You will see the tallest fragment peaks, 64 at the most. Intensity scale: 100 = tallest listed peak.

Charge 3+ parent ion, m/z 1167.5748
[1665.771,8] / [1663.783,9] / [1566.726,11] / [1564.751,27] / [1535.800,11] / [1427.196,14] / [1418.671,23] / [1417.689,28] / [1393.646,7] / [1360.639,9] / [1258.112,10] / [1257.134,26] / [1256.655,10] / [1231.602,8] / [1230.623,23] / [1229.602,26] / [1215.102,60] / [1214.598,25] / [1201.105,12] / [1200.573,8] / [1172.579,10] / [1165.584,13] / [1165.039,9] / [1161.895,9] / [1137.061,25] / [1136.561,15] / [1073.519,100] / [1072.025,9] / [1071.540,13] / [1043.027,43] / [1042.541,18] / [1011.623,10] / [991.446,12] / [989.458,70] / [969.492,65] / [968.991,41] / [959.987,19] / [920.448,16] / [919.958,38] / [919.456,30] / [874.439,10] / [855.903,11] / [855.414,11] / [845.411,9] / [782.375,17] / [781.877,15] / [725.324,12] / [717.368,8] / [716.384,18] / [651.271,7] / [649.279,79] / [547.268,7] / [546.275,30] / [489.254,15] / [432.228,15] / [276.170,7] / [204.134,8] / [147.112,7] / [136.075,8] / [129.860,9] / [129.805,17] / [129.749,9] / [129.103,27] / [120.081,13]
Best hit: [+42.0106]-MFGRDPKDPFSEIFKVFGMGVPMEGLGGPMGK (80%); or MFGRDPK[+42.0106]DPFSEIFKVFGMGVPMEGLGGPMGK (20%)
Protein match: Heat shock protein Hsp20 (hsp20, Q6LZE5); Residues: 1-32; Organism: Methanococcus maripaludis; Precursor neutral mass: 3499.703 Da
Annotated peaks, taking the likeliest candidate:
| m/z | ion |
|---|---|
| 147.11 | y1 +K |
| 204.13 | y2 +G |
| 432.23 | y4 +PM |
| 489.25 | y5 +G |
| 546.28 | y6 +G |
| 716.38 | y8 +GL |
| 845.41 | y9 +E |
| 1073.52 | y11 +PM |
| 1172.58 | y12 +V |
| 1229.60 | y13 +G |
| 1360.64 | y14 +M |
| 1417.69 | y15 +G |
| 1564.75 | y16 +F |
| 1663.78 | y17 +V |
| 1256.66 | y24(2+) |
| 649.28 | b5 |
| 874.44 | b7 +PK |
| 989.46 | b8 +D |
| 725.32 | b12(2+) |
| 781.88 | b13(2+) +I |
| 855.41 | b14(2+) +F |
| 919.46 | b15(2+) +K |
| 968.99 | b16(2+) +V |
| 1042.54 | b17(2+) +F |
| 1136.56 | b19(2+) +GM |
| 1165.04 | b20(2+) +G |
| 1214.60 | b21(2+) +V |
| 129.10 | y1-18 |
| 959.99 | b16-18(2+) |
| 1161.90 | precursor-17(3+) |
| 276.17 | internal FK |
| 120.08 | imm F |
| 782.38 | b13(2+)+i |
| 919.96 | b15(2+)+i |
| 969.49 | b16(2+)+i |
| 1137.06 | b19(2+)+i |
| 1215.10 | b21(2+)+i |

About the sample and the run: The study covers Nitratidesulfovibrio vulgaris str. Hildenborough and Methanococcus maripaludis S2. The sample: material: whole cells; medium: CCMA medium, anaerobic, 37 °C; time: stationary phase. Proteolytic enzyme: trypsin. For these measurements the instrument was Orbitrap Exploris 480 and fragmentation was done by HCD.